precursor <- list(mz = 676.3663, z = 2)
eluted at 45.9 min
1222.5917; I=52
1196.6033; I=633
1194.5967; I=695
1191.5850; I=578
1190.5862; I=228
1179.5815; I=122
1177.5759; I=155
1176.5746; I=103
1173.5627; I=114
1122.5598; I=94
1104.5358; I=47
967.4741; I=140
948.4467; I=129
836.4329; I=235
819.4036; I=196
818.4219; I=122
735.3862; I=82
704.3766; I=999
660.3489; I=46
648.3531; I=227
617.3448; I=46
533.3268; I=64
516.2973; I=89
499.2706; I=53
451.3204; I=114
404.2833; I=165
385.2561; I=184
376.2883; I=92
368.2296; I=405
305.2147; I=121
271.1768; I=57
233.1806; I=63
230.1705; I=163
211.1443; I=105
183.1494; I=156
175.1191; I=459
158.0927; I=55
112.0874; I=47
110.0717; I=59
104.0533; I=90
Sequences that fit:
* [+304.2071]-VEDSTMPIR (99%)
Formula: C51[13C]7H99N13[15N]2O19S; Theoretical neutral mass: 1350.7138 Da; Error: +3.1 ppm; Explained intensity: 57%; Bonds covered: 7 of 8; Protein match: Heterochromatin protein 1-binding protein 3 (HP1BP3, Q5SSJ5); Taxon: Homo sapiens; Observed mass: 1350.718 Da; Residues the ladder does not order: P7-I8
Matched peaks:
104.05  imm M
112.09  imm R-NH3
158.09  y1-NH3+
175.12  y1+
183.15  int PI-CO
211.14  int PI
271.18  y2-NH3+
305.21  intact tag
368.23  y3-NH3+
376.29  a1+
385.26  y3+
404.28  b1+
499.27  y4-NH3+
516.30  y4+
533.33  b2+
617.34  y5+
648.35  b3+
704.38  y6+
735.39  b4+
818.42  b5-H2O+
819.40  y7+
836.43  b5+
948.45  y8+
967.47  b6+

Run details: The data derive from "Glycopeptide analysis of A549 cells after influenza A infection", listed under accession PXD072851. Enzymatic digestion was performed using trypsin. The fragmentation method was HCD.